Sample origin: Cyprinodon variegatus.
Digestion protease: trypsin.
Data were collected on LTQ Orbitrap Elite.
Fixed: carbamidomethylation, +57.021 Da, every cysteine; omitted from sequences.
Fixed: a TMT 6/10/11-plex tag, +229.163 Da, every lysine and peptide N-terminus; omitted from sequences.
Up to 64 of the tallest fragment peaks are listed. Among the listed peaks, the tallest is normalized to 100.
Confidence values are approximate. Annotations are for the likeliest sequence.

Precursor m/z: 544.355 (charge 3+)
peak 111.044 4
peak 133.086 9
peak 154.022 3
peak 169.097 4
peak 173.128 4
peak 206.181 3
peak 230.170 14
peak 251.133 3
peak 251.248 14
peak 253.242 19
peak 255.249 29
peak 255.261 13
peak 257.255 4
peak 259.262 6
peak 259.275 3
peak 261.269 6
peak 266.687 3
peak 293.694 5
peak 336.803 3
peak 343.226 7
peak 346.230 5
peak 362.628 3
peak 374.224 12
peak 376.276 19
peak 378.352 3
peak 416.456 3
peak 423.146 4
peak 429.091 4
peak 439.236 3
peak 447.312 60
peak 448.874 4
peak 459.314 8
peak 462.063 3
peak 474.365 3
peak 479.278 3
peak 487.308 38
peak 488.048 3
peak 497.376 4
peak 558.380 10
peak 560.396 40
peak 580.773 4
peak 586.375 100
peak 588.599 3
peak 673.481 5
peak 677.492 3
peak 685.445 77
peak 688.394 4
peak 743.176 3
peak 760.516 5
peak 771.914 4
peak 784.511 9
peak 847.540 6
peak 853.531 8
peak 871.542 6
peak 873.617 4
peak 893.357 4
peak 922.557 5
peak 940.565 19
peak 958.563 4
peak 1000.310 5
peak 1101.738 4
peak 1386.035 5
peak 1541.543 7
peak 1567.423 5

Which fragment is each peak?
tag ion 230.170; a2 346.230; b2 374.224; y1 376.276; y2 447.312; a3 459.314; b3 487.308; a4 558.380; y3 560.396; b4 586.375; y4 673.481; b5 685.445; y5 760.516; b6 784.511; y6 847.540; b7-H2O 853.531; b7 871.542; b8-H2O 940.565

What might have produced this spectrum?
GSLVVVSSLLAK (confidence 0.99)

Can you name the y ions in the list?
y1, y2, y3, y4, y5 and y6.

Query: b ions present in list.
b2, b3, b4, b5, b6 and b7.